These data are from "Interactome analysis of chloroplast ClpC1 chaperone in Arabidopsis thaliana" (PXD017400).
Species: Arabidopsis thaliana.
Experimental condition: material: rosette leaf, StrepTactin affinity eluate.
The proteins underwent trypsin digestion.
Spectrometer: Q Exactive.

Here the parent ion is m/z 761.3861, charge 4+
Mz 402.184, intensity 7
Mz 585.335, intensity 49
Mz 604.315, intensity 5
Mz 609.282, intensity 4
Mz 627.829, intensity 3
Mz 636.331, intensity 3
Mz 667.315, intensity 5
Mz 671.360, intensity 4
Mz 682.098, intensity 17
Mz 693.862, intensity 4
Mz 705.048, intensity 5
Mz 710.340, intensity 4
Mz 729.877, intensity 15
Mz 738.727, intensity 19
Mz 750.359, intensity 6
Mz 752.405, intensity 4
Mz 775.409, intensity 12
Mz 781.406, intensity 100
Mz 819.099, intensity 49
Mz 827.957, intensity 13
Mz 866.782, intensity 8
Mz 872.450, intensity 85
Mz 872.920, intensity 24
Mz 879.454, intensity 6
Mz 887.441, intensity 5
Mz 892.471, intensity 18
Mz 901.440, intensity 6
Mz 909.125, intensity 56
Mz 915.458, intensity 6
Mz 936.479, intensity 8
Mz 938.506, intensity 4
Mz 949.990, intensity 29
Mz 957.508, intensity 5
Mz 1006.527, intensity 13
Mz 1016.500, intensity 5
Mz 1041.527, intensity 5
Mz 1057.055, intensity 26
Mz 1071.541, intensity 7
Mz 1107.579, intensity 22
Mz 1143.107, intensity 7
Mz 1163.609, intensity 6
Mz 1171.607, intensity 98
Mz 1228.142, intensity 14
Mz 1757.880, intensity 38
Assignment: GELQC[Carbamidomethyl]IGATTLDEYRKHIEKDPALER
Estimated confidence: 0.50
Close rivals: GELQC[Carbamidomethyl]IGATTIDEYRKHIEKDPALER 0.50
The I/L forms fit the peaks equally well.
Interpreted peaks, assuming the first:
- int. LQC[Carbamidomethyl], 402.184
- y5+, 585.335
- y10++, 604.315
- y16+++, 671.360
- y17+++, 705.048
- y18+++, 738.727
- y20+++, 781.406
- y21+++, 819.099
- y13++, 827.957
- y22+++, 872.450
- y14++, 892.471
- y15++, 949.990
- y8+, 957.508
- y16++, 1006.527
- y17++, 1057.055
- y18++, 1107.579
- y19++, 1143.107
- y20++, 1171.607
- y21++, 1228.142